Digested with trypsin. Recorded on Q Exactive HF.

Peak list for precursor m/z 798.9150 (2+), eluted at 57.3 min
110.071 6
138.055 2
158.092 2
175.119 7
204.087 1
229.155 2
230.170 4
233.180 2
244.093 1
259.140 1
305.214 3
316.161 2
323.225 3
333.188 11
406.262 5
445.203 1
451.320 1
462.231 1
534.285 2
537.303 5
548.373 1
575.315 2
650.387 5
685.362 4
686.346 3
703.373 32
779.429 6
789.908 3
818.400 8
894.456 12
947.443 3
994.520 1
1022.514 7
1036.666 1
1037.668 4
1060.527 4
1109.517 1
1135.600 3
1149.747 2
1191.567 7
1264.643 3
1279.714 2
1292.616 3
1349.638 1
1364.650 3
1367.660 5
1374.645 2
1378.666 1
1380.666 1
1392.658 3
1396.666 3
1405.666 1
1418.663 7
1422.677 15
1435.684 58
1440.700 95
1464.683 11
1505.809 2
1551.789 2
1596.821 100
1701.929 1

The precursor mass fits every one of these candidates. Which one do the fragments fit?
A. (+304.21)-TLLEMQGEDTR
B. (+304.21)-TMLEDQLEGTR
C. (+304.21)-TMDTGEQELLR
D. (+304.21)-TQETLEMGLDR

B fits best. Matched b and y ion counts: 3 for A, 17 for B, 5 for C and 3 for D.

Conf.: 0.99
Assigned peaks:
1596.82,precursor
703.37,y6
894.46,b5
333.19,y3
818.40,y7
1191.57,y10
1022.51,b6
175.12,y1
779.43,b4
406.26,b1
650.39,b3
537.30,b2
1060.53,y9
685.36,y6-H2O
1264.64,b8
947.44,y8
305.21,whole tag
686.35,y6-NH3
789.91,precursor-H2O++
1135.60,b7
158.09,y1-NH3
316.16,y3-NH3
575.32,y5
462.23,y4
445.20,y4-NH3
259.14,y2-NH3
994.52,a6